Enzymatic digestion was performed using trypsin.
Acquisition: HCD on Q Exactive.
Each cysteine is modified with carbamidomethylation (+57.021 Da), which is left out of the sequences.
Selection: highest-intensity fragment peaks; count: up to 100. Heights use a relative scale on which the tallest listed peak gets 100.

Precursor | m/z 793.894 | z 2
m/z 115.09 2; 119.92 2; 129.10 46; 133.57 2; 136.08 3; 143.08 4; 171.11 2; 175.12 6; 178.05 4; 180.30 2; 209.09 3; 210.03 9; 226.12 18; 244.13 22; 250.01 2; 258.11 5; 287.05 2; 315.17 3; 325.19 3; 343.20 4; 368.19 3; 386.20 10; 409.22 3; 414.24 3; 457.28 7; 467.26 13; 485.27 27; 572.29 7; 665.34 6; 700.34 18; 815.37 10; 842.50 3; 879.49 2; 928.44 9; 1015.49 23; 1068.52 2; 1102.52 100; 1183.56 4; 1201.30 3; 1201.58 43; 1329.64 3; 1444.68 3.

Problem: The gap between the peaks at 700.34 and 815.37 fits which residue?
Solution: Gap 115.03: aspartate (D), residue mass 115.03.

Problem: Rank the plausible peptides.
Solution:
1. AADKVSSLDQYAYR 0.99

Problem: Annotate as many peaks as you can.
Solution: 115.09: a2, 136.08: imm(Y), 143.08: b2, 175.12: y1, 244.13: int(DK), 258.11: b3, 315.17: int(ADK), 343.20: int(DKV), 368.19: b4-H2O, 386.20: b4, 409.22: y3, 414.24: int(ADKV), 457.28: a5, 467.26: b5-H2O, 485.27: b5, 572.29: b6, 665.34: y11^2, 700.34: y5, 815.37: y6, 928.44: y7, 1102.52: y9, 1183.56: y10-H2O, 1201.58: y10, 1444.68: y12

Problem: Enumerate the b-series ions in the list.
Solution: b2, b3, b4, b5 and b6.

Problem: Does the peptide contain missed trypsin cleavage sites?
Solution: Yes; the enzyme missed 1, after K4.

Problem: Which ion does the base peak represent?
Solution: m/z 1102.52 is identified as y9, representing the last 9 residues (SSLDQYAYR), charge 1+.

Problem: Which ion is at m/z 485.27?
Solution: What appears at m/z 485.27 is b5, namely the first 5 residues (AADKV), charge 1+.